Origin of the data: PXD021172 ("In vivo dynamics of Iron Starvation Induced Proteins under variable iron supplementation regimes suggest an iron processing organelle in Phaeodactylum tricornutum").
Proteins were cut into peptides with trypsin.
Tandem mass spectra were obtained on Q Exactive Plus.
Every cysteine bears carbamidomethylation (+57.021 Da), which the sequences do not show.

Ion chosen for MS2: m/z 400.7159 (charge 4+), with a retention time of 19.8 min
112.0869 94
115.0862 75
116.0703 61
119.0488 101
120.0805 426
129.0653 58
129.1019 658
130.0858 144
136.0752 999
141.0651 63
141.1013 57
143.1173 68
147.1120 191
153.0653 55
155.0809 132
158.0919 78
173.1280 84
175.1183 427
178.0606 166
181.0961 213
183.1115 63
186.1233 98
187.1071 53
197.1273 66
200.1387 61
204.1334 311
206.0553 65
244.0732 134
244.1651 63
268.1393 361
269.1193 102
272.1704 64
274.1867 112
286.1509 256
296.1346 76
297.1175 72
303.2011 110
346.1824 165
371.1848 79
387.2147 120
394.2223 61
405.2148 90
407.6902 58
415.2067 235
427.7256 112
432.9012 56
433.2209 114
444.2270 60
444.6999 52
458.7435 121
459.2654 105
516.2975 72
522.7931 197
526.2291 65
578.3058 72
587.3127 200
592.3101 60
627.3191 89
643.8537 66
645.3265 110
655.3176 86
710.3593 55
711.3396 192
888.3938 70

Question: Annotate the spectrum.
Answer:
175.1183,y1 +R
274.1867,y2 +V
394.2223,y6 2+
458.7435,y7 2+ +E
522.7931,y8 2+ +K
587.3127,y9 2+ +E
643.8537,y10 2+ +I
158.0919,y1-NH3
578.3058,y9-H2O 2+
296.1346,b3-H2O
297.1175,b3-NH3
655.3176,b11-NH3 2+
286.1509,a3
112.0869,imm R-NH3

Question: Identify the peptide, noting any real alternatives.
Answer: QANIEKERDELVR (99%)

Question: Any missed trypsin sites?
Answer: 2 left uncut: after K6 and R8.

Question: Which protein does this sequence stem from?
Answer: Uncharacterized protein (PHATRDRAFT_50226, B7GDD6), residues 133 to 145.

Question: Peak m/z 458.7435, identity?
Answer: m/z 458.7435 represents y7 2+, namely the last 7 residues (ERDELVR), charge 2+.